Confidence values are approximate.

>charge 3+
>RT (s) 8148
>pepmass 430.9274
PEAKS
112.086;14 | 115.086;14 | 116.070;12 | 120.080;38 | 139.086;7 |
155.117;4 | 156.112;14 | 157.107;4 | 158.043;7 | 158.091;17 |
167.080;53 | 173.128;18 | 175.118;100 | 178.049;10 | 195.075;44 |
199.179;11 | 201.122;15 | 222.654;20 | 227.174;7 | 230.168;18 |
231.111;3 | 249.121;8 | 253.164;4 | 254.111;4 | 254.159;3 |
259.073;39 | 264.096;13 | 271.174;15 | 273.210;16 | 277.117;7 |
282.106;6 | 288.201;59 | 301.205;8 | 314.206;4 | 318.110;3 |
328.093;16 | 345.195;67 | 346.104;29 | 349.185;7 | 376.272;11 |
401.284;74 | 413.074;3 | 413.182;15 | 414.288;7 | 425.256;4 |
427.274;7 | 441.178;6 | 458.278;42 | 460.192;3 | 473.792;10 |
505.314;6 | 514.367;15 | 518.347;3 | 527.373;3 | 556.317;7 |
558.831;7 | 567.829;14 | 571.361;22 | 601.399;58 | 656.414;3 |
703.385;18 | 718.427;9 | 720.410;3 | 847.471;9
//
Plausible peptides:
- [TMT6plex]-DIIFELRR [almost certain]
Mods: a TMT 6/10/11-plex tag on the N-terminus
Chemical formula: C56[13C]4H100N15[15N]O15
Calculated monoisotopic mass: 1289.7659 Da
Precursor mass error: -4.2 ppm
Share of listed intensity explained: 38%
Cleavages seen: 6 of 7
Marked peaks: 112.09 -> immonium R-NH3, 120.08 -> immonium F, 157.11 -> y1-H2O, 158.09 -> y1-NH3, 175.12 -> y1, 222.65 -> y3²⁺, 230.17 -> tag ion, 345.20 -> b1, 427.27 -> y3-NH3, 458.28 -> b2, 473.79 -> y7²⁺, 556.32 -> y4-NH3, 558.83 -> b7²⁺, 571.36 -> b3, 703.39 -> y5-NH3, 718.43 -> b4, 720.41 -> y5, 847.47 -> b5

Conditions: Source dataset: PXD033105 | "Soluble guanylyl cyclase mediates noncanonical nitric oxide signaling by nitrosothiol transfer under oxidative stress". Species in the dataset: Mus musculus and Rattus norvegicus. Digestion was done with trypsin. Spectra were acquired on Q Exactive HF.